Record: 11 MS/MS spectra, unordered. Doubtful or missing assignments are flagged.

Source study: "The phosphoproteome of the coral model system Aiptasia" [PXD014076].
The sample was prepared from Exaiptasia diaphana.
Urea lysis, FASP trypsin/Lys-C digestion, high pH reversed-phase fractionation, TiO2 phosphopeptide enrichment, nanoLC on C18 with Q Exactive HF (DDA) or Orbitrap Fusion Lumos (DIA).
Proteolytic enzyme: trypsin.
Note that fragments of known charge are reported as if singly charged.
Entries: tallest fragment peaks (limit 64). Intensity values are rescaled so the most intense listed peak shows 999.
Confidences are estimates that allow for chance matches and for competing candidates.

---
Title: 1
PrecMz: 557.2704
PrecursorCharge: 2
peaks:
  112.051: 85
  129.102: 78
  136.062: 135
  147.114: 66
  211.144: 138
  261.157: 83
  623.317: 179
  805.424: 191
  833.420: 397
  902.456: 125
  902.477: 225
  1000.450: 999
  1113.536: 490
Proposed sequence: LPS[Phospho]INTFNK
Confidence: 98%
Mods: phosphorylation on S3
Calculated monoisotopic mass: 1112.5267 Da
Species: Exaiptasia diaphana
Annotated peaks:
y1-H2O	129.102
y1	147.114
b2	211.144
y2	261.157
y5	623.317
y7-H3PO4	805.424
y8-H3PO4	902.477
y8	1000.450
precursor	1113.536

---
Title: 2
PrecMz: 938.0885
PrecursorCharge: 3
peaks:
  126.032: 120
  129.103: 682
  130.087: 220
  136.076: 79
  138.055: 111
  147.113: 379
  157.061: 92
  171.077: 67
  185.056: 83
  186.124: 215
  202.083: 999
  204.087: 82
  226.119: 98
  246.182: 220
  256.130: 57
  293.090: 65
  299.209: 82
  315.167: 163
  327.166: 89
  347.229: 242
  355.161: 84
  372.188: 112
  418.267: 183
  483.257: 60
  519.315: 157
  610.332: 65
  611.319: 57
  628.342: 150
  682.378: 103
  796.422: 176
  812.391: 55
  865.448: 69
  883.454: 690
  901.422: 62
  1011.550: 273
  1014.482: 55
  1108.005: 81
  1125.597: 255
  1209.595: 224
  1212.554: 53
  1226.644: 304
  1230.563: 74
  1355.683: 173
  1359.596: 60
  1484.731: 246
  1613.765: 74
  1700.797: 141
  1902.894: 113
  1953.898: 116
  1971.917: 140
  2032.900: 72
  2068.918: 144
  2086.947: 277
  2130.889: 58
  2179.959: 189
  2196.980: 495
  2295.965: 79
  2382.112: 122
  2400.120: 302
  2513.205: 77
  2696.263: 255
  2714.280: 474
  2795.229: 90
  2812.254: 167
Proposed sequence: SNLGKQDS[Phospho]TTSEEETNKSNYTATVK
Confidence: 85%
Other possibilities: SNLGKQDST[Phospho]TSEEETNKSNYTATVK (10%)
The fragments leave the site open.
Mods: phosphorylation on S8
Calculated monoisotopic mass: 2811.2448 Da
Annotated peaks under the best match:
y1-H2O	129.103
y1-NH3	130.087
imm Y	136.076
y1	147.113
b2-NH3	185.056
internal GK	186.124
b2	202.083
y2	246.182
internal LGK	299.209
b3	315.167
y3	347.229
b4-NH3	355.161
b4	372.188
y4	418.267
b5-NH3	483.257
y5	519.315
b6-H2O	610.332
b6-NH3	611.319
b6	628.342
y6	682.378
y7	796.422
b8-H3PO4	812.391
y8-H2O	865.448
y8	883.454
y16^2	901.422
y9	1011.550
b10-H3PO4	1014.482
y20-H3PO4^2	1108.005
y10	1125.597
y11	1226.644
b12-H3PO4	1230.563
y12	1355.683
b13-H3PO4	1359.596
y13	1484.731
y14	1613.765
y15	1700.797
y17	1902.894
y18-H3PO4	1971.917
b19-H3PO4	2032.900
y19-H3PO4	2086.947
b19	2130.889
y20-NH3	2295.965
y22-H3PO4	2400.120
y23-H3PO4	2513.205
precursor	2812.254

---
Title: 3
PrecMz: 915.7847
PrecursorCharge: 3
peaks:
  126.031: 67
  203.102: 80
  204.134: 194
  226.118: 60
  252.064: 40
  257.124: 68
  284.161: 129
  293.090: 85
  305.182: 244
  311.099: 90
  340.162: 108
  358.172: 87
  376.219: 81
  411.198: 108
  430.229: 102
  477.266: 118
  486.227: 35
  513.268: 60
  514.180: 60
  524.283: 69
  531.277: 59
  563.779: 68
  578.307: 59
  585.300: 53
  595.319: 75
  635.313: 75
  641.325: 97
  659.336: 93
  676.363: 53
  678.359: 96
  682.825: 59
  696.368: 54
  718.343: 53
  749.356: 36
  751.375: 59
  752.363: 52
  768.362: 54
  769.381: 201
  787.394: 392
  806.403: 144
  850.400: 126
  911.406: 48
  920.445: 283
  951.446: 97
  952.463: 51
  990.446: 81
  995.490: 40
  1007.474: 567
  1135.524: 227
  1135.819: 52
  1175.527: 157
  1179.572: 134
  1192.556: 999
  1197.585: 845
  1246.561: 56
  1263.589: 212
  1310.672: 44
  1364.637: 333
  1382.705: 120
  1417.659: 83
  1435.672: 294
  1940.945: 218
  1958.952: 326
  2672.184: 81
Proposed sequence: TTVQTQQPQNALATAGQSNNNTTATGK
Confidence: 99%
Mods: none
Calculated monoisotopic mass: 2744.3325 Da
Species: Exaiptasia diaphana
Annotated peaks:
b2	203.102
y2	204.134
internal QP	226.118
internal QQ	257.124
b3-H2O	284.161
y3	305.182
internal PQN	340.162
internal QTQ	358.172
y4	376.219
internal PQNA	411.198
b4	430.229
y5	477.266
internal QTQQ	486.227
b5-H2O	513.268
internal PQNAL	524.283
b5	531.277
internal PQNALA	595.319
b6-H2O	641.325
b6	659.336
y14^2	682.825
y15^2	718.343
b7-H2O	769.381
b7	787.394
y8	806.403
y9	920.445
y10-NH3	990.446
y10	1007.474
y11	1135.524
y12-NH3	1175.527
b11-H2O	1179.572
y12	1192.556
b11	1197.585
y13-NH3	1246.561
y13	1263.589
b12	1310.672
y14	1364.637
y15-H2O	1417.659
y15	1435.672
y20-H2O	1940.945
y20	1958.952

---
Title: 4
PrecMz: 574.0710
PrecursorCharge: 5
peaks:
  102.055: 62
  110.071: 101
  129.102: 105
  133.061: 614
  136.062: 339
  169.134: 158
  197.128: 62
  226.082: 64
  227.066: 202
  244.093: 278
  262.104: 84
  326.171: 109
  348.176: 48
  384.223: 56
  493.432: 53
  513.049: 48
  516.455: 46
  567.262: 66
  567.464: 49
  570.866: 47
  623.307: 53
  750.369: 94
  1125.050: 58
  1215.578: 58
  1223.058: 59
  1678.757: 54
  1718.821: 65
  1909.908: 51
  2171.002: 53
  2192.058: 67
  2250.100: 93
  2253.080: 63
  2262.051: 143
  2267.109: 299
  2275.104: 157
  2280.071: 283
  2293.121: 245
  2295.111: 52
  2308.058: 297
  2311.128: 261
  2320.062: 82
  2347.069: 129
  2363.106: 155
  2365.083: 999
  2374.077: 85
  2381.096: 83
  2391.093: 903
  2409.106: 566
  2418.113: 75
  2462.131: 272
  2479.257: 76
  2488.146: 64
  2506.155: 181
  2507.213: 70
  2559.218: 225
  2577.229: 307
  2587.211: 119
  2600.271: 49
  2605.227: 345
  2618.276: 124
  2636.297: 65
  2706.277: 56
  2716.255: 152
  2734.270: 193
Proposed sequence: KS[Phospho]SVPIKEHEHQDTVHHTHTPVEN
Confidence: 50%
Other possibilities: KSS[Phospho]VPIKEHEHQDTVHHTHTPVEN (35%)
The fragments leave the site open.
Species: Exaiptasia diaphana
Annotated peaks under the best match:
imm E	102.055
imm H	110.071
y1	133.061
internal VP-CO	169.134
internal VP	197.128
y2-H2O	244.093
y2	262.104
internal PVE	326.171
b4-H3PO4	384.223
b10	1215.578
b14-H2O	1678.757
b18	2171.002
a19	2280.071
b19	2308.058
b20-H3PO4	2311.128
b20-H2O	2391.093
b20	2409.106
b21-H2O	2488.146
b21	2506.155
a22	2577.229
b22-H2O	2587.211
b22	2605.227
b23-H3PO4	2636.297
a23	2706.277
b23-H2O	2716.255
b23	2734.270

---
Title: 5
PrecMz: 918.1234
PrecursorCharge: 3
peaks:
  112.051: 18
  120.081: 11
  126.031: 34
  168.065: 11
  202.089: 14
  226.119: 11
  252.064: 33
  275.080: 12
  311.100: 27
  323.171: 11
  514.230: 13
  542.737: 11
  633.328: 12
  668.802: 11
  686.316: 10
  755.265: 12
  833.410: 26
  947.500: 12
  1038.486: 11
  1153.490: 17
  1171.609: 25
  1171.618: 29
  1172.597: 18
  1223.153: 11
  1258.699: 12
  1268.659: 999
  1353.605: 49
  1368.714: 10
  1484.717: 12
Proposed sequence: LPTS[Phospho]PPPQEGSLSLPPQLAESAVNSR
Confidence: 50%
Other possibilities: LPT[Phospho]SPPPQEGSLSLPPQLAESAVNSR (5%)
The fragments leave the site open.
Annotated peaks under the best match:
internal PQ	226.119
internal PPQ	323.171
y6	633.328
y8	833.410
b11-H2O	1153.490
y11	1171.609
y12	1268.659
b13-H2O	1353.605
b14	1484.717

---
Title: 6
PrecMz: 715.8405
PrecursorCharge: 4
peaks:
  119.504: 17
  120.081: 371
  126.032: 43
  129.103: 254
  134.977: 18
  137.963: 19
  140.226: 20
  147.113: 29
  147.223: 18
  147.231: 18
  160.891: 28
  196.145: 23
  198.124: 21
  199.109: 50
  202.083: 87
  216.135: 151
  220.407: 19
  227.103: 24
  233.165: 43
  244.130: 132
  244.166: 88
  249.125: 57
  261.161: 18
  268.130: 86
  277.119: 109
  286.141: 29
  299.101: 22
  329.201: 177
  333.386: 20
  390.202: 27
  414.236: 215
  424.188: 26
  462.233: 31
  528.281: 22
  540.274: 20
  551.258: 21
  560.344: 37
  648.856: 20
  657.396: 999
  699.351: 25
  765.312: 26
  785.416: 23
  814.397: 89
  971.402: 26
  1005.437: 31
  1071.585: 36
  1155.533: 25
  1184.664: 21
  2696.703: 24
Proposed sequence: KDS[Phospho]KDDDQQLFEFLNSNVPTSKPK
Confidence: 90%
Mods: phosphorylation on S3
Calculated monoisotopic mass: 2859.3328 Da
Annotated peaks:
imm F	120.081
y1-H2O	129.103
y1	147.113
internal PT	199.109
internal NS	202.083
a2	216.135
b2-NH3	227.103
internal LF-CO	233.165
b2	244.130
y2	244.166
internal FE-CO	249.125
internal LF	261.161
internal PTS-H2O	268.130
internal FE	277.119
internal PTS	286.141
y6^2	329.201
internal LFE	390.202
internal PTSK	414.236
internal FEF	424.188
internal FLNS	462.233
y5	560.344
y6	657.396
b12^2	765.312
y10	1071.585
b10-H3PO4	1155.533
y11	1184.664

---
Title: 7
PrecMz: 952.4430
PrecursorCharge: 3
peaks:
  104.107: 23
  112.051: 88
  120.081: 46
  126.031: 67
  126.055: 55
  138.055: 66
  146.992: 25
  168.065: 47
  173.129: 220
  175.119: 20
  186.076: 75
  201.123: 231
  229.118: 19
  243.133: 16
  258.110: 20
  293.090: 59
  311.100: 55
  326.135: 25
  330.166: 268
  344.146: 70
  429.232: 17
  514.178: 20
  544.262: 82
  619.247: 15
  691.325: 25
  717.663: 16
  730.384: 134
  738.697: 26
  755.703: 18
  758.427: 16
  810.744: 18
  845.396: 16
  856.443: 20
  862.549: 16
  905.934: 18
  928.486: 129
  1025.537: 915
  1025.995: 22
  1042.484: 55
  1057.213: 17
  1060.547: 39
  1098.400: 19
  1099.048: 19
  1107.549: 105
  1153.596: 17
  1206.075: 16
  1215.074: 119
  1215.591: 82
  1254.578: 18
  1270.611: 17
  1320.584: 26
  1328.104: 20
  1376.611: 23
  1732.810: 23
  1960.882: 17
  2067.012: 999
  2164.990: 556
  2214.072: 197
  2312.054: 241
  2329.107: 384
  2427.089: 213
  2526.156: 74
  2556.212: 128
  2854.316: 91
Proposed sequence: SLEVDFPEEFDKVS[Phospho]QPPTPSGSLNR
Confidence: 99%
Mods: phosphorylation on S14
Calculated monoisotopic mass: 2854.3062 Da
Annotated peaks:
imm F	120.081
a2	173.129
y1	175.119
b2	201.123
internal EV	229.118
internal LE	243.133
internal EVD-H2O	326.135
b3	330.166
internal EVD	344.146
b4	429.232
b5	544.262
b6	691.325
y7	730.384
y16-H3PO4^2	856.443
y9	928.486
y10	1025.537
y20-H3PO4^2	1107.549
y11	1153.596
y22-H2O^2	1254.578
y12	1320.584
y23^2	1328.104
b15-H3PO4	1732.810
y19-H3PO4	2067.012
y19	2164.990
y20-H3PO4	2214.072
y20	2312.054
y21-H3PO4	2329.107
y21	2427.089
y22	2526.156

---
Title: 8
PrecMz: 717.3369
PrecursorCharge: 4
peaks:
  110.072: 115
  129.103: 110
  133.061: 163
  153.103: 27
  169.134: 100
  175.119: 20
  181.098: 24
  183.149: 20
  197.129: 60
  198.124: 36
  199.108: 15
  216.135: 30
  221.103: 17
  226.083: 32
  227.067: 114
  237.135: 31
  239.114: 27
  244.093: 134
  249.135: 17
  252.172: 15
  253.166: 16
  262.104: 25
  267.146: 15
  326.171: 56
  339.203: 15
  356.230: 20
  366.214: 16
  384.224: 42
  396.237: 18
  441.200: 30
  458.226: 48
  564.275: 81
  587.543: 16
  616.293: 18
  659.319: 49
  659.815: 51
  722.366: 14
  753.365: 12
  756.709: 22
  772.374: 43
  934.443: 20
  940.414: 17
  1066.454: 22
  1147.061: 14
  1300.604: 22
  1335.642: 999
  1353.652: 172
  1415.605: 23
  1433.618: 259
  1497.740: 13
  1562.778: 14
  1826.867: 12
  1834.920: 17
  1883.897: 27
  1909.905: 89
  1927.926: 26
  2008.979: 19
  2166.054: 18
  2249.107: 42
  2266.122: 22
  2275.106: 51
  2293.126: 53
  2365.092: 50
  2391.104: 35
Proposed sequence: KSS[Phospho]VPIKEHEHQDTVHHTHTPVEN
Confidence: 80%
Other possibilities: KSSVPIKEHEHQDT[Phospho]VHHTHTPVEN (5%)
The fragments leave the site open.
Species: Exaiptasia diaphana
Annotated peaks under the best match:
imm H	110.072
y1	133.061
b2-H2O	198.124
b2-NH3	199.108
b2	216.135
y2-H2O	244.093
y2	262.104
b4-H3PO4	384.224
y4-NH3	441.200
y4	458.226
y8	934.443
b13-H3PO4	1497.740
b16-H3PO4	1834.920
b20-H2O	2391.104

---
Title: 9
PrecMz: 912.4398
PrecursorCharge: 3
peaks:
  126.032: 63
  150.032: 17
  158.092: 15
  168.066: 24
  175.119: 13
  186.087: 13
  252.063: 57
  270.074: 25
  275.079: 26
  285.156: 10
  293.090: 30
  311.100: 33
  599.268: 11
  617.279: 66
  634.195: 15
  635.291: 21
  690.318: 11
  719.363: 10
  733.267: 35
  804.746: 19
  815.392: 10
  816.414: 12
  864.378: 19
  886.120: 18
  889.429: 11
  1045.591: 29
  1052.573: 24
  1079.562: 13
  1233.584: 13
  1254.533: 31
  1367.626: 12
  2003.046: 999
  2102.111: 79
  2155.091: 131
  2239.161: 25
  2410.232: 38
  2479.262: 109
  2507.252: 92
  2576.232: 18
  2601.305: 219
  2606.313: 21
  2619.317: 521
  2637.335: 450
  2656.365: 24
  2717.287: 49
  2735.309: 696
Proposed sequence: AS[Phospho]SGNHVPANAVIGGYDNGRPLYVAR
Confidence: 45%
Other possibilities: ASS[Phospho]GNHVPANAVIGGYDNGRPLYVAR (45%)
The fragments leave the site open.
Annotated peaks under the best match:
y1-NH3	158.092
y1	175.119
internal NAV	285.156
b6	634.195
b7-H3PO4	635.291
y13^2	719.363
b7	733.267
y9	1045.591
y19	2003.046
y20	2102.111
y21	2239.161
y23	2410.232
y24-H2O	2479.262
precursor	2735.309

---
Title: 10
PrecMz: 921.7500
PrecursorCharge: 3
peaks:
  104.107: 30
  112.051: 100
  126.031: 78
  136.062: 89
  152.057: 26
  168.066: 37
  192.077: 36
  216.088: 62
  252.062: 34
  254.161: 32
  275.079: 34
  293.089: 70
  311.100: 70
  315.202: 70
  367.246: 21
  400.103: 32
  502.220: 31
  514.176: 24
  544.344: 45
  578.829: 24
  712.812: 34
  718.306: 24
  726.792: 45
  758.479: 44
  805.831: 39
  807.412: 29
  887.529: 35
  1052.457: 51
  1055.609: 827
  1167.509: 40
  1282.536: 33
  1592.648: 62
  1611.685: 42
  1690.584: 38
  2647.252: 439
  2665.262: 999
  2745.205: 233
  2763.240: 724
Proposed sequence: RPLPNDDEDDDS[Phospho]TGTPAETITKPAK
Confidence: 65%
Other possibilities: RPLPNDDEDDDST[Phospho]GTPAETITKPAK (15%); RPLPNDDEDDDSTGT[Phospho]PAETITKPAK (15%)
The fragments leave the site open.
Species: Exaiptasia diaphana
Annotated peaks under the best match:
b2	254.161
y3	315.202
b3	367.246
y5	544.344
y11^2	578.829
b13-H3PO4^2	726.792
y7	758.479
b15-H3PO4^2	805.831
y16-H3PO4^2	807.412
y8	887.529
b9	1052.457
y10	1055.609
b10	1167.509
b11	1282.536
precursor	2763.240

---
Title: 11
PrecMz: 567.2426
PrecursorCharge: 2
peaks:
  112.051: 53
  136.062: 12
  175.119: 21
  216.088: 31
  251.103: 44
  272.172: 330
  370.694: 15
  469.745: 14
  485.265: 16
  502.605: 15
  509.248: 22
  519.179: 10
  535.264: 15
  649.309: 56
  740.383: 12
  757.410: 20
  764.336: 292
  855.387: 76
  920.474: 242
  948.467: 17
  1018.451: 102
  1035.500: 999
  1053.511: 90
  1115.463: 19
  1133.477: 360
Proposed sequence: DYPRYS[Phospho]PR
Confidence: 99%
Mods: phosphorylation on S6
Calculated monoisotopic mass: 1132.4703 Da
Annotated peaks:
y1	175.119
a2	251.103
y2	272.172
y6-H3PO4	757.410
b6-H3PO4	764.336
y6	855.387
y7-H3PO4	920.474
y7	1018.451
precursor	1133.477